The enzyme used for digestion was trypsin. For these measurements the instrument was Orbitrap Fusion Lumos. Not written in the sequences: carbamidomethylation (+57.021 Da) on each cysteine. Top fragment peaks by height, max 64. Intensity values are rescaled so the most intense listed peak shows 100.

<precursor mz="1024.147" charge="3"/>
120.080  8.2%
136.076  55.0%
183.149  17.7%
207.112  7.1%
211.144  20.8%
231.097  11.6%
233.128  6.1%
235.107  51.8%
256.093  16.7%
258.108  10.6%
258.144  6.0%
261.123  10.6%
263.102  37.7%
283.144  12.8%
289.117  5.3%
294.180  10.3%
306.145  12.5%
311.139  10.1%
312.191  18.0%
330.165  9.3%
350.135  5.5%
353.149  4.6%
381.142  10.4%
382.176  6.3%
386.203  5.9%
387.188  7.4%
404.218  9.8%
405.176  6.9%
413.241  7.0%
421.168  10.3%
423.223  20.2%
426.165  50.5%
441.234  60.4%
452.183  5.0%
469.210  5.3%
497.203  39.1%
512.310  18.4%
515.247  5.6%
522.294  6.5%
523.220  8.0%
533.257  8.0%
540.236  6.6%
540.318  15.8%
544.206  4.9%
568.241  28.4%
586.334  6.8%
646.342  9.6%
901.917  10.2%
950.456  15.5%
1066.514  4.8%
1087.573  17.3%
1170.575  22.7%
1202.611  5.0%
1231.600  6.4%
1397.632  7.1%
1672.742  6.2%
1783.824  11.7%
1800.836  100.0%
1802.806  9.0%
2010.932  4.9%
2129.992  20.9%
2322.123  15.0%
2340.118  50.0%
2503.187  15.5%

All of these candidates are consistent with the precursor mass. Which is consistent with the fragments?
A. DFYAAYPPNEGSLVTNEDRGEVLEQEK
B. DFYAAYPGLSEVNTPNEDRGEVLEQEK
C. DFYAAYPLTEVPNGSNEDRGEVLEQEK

Chosen: C (DFYAAYPLTEVPNGSNEDRGEVLEQEK). A count of matched b and y ions gives 12 for A, 12 for B and 15 for C.

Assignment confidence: confident, 99%
Identified fragments: 1800.836 = y16 | 441.234 = int(PLTE) | 136.076 = imm. Y | 235.107 = a2 | 426.165 = b3 | 2340.118 = y21 | 497.203 = b4 | 263.102 = b2 | 568.241 = b5 | 1170.575 = y21(2+) | 2129.992 = y19 | 211.144 = int(PL) | 312.191 = int(PLT) | 183.149 = int(PL-CO) | 1087.573 = y9 | 2503.187 = y22 | 950.456 = y17(2+) | 2322.123 = y21-H2O | 283.144 = int(FY-CO) | 306.145 = int(YAA) | 1783.824 = y16-NH3 | 231.097 = int(TE) | 258.108 = int(EQ) | 261.123 = int(YP) | 294.180 = int(PLT-H2O) | 311.139 = int(FY) | 404.218 = y3 | 646.342 = y5 | 330.165 = int(TEV) | 120.080 = imm. F | 533.257 = y4 | 387.188 = y3-NH3 | 382.176 = int(FYA) | 233.128 = int(YP-CO) | 258.144 = y2-H2O | 386.203 = y3-H2O | 515.247 = y4-H2O | 469.210 = a4 | 1202.611 = y10 | 2010.932 = y18-H2O